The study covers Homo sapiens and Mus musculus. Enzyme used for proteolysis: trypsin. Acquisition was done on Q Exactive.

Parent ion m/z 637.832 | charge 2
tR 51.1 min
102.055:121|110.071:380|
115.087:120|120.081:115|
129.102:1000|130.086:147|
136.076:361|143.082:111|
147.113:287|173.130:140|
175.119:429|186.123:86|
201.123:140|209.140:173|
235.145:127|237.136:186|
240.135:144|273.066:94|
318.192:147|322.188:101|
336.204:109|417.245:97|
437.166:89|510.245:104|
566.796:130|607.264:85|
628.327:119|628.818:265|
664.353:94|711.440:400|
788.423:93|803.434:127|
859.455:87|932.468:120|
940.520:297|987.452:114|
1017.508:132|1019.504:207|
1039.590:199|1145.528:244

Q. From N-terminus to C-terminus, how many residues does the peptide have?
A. 11 residues.

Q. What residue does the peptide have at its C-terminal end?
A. That is lysine (K).

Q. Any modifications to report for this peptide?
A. No, there is none to report.

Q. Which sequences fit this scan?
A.
1. AALSEEELERK - almost certain, 99%

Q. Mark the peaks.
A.
129.102	y1-18
147.113	y1
1019.504	y8
130.086	y1-17
566.796	y9(2+)
803.434	y6
102.055	immonium E
932.468	y7
115.087	a2
143.082	b2

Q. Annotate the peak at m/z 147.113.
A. You are looking at y1 at m/z 147.113, which corresponds to the last residue (K), charge 1+.

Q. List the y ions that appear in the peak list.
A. y1, y6, y7, y8 and y9.